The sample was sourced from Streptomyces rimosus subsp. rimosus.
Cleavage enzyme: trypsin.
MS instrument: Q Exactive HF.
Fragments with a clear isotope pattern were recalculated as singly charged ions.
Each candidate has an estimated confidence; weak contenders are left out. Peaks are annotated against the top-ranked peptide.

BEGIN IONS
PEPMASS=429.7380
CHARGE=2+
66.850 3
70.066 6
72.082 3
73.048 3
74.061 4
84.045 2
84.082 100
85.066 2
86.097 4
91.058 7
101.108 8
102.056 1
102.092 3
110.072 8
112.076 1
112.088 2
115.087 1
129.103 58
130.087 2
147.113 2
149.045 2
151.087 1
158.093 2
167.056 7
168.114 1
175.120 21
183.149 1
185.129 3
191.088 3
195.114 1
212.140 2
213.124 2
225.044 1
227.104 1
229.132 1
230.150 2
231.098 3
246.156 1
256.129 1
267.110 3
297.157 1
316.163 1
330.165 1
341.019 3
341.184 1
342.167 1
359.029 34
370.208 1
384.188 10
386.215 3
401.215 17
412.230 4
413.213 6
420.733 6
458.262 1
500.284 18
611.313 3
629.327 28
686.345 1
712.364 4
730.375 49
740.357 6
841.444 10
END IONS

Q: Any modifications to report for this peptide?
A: None to report.

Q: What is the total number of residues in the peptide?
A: Its length is 7 residues.

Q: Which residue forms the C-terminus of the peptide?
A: R = arginine.

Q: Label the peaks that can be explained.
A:
mz,ion
84.082,imm. K-NH3
730.375,y6
629.327,y5
175.120,y1
500.284,y4
401.215,y3
384.188,y3-NH3
101.108,a1
70.066,imm. P
420.733,p-H2O^2+
712.364,y6-H2O
74.061,imm. T
72.082,imm. V
611.313,y5-H2O
230.150,b2
84.045,imm. E-H2O
213.124,b2-NH3
112.088,imm. R-NH3
158.093,y1-NH3
212.140,b2-H2O
458.262,b4
102.056,imm. E
341.184,b3-H2O
342.167,b3-NH3
330.165,internal-TEV

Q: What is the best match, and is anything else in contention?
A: KTEVPER
Confidence: 99%

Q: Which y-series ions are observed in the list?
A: y1, y3, y4, y5 and y6.